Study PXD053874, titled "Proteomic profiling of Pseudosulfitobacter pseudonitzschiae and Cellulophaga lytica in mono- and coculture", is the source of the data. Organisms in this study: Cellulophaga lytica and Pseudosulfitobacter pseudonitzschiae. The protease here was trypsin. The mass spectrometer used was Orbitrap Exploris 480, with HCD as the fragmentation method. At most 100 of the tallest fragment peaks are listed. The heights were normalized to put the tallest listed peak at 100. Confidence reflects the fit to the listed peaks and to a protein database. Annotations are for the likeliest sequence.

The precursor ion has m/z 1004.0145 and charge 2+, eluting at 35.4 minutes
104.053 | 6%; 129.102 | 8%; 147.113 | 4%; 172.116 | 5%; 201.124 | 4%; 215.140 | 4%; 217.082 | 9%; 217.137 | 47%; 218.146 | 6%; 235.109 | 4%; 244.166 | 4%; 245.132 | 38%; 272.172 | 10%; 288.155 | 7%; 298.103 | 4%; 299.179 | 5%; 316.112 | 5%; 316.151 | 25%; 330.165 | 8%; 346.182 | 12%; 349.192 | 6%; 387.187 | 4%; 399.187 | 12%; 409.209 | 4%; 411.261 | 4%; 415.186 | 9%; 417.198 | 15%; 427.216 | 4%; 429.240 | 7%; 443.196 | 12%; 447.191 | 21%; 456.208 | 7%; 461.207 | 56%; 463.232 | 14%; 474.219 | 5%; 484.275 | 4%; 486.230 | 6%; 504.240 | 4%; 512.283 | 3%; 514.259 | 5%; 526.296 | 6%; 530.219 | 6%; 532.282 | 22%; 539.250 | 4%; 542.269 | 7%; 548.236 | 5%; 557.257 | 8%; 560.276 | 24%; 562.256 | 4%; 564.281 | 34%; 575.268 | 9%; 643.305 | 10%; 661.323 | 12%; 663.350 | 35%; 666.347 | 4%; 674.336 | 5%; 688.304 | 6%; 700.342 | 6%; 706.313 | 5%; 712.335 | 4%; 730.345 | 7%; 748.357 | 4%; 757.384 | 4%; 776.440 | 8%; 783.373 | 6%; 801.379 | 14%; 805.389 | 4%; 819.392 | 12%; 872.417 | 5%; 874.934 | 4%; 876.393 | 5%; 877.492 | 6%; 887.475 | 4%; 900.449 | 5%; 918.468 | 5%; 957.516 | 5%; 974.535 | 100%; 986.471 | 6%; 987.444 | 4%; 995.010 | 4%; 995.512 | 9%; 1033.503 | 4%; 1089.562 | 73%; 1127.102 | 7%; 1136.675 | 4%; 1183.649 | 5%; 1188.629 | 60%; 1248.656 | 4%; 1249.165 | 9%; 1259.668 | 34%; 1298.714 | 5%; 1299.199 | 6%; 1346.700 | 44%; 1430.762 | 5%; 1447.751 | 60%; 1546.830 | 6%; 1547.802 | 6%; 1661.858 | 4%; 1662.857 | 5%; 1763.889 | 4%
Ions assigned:
104.053: immonium M
129.102: y(1)-H2O+
147.113: y(1)+
201.124: y(2)-NH3+
215.140: internal-IT
217.082: internal-TD
217.137: a(2)+
245.132: b(2)+
288.155: internal-VTS
316.151: internal-TDV
330.165: internal-ITD
346.182: b(3)+
349.192: y(3)+
411.261: internal-PTIV
417.198: internal-TDVT
443.196: b(4)-H2O+
461.207: b(4)+
463.232: y(4)+
532.282: a(5)+
542.269: b(5)-H2O+
560.276: b(5)+
564.281: y(5)+
661.323: b(6)+
663.350: y(6)+
730.345: b(7)-H2O+
748.357: b(7)+
776.440: y(7)+
801.379: b(8)-H2O+
819.392: b(8)+
900.449: b(9)-H2O+
918.468: b(9)+
957.516: y(9)-NH3+
974.535: y(9)+
995.010: precursor-H2O++
995.512: precursor-H2O++ isotope
1089.562: y(10)+
1188.629: y(11)+
1259.668: y(12)+
1346.700: y(13)+
1447.751: y(14)+
1546.830: y(15)+
1661.858: y(16)+
1662.857: y(16)+ isotope
Candidate: MITDVTSAVDPTIVTNMAK
Certainty: 99%
Modified residues: none | Molecular formula: C85H147N21O30S2 | Theoretical neutral mass: 2006.0064 Da | Mass error: +4.0 ppm | Intensity explained: 73% | Bonds covered: 15 of 18 | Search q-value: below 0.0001 | Protein match: Acyl-homoserine-lactone acylase (Celly_3016, F0RCV1) | Taxon: Cellulophaga lytica | Neutral mass: 2006.014 Da | Residues the ladder does not order: M1-I2, P11-T12, M17-A18